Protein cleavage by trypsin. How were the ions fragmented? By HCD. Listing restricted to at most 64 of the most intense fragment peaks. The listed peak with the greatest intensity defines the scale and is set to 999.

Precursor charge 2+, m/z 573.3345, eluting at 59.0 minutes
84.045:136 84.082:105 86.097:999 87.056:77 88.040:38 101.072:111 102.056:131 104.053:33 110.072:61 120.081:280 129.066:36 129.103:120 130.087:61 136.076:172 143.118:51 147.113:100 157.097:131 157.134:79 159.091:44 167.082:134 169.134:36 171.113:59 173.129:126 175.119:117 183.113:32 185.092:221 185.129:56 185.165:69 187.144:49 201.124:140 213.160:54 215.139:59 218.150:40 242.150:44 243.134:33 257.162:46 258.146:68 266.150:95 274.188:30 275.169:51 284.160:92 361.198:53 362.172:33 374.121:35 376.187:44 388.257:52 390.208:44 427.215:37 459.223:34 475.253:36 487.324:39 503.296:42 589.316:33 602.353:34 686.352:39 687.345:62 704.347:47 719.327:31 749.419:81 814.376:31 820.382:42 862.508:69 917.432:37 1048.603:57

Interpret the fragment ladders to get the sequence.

For precursor m/z 573.3345 and charge 2+: neutral mass 1144.654 Da.

y ions in order from the C-terminus, measured from water plus a proton (19.018):
y1 147.113: +128.095 = K
y2 275.169: +128.056 = Q
y3 388.257: +113.088 = L/I
y4 487.324: +99.067 = V
y5 602.353: +115.029 = D
y6 749.419: +147.066 = F
y7 862.508: +113.089 = L/I
y ion 1048.603: +186.095 = a gap (could be W, or S + V, in either order)
MH+ exceeds the last y ion by 97.06, corresponding to P

The b-ion series, read from the N-terminus, with a start of 1.007 (one proton):
b2 185.092: +184.085 = a gap (could be P + S, in either order)
b3 284.160: +99.068 = V

Across the two ladders, b 185.092 to the complement of y 1048.603: 87.03 = S

The peptide matched here is PSVLFDVLQK; its mass is calculated as 1144.649 Da. Telling L from I takes more than these masses.

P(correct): 0.99
Peak identities:
imm. L/I 86.097
imm. F 120.081
b_2+ 185.092
imm. Q-NH3 84.045
b_2-H2O+ 167.082
a_2+ 157.097
y_1-H2O+ 129.103
imm. Q 101.072
imm. K-NH3 84.082
y_1+ 147.113
b_3-H2O+ 266.150
b_3+ 284.160
y_6+ 749.419
y_7+ 862.508
int VL-CO 185.165
y_2-NH3+ 258.146
y_1-NH3+ 130.087
y_9+ 1048.603
int VL 213.160
y_3+ 388.257
y_2+ 275.169
y_2-H2O+ 257.162
int LQ 242.150
int LFD 376.187
y_4+ 487.324
imm. D 88.040
int VLFD 475.253
y_5+ 602.353
int FDV 362.172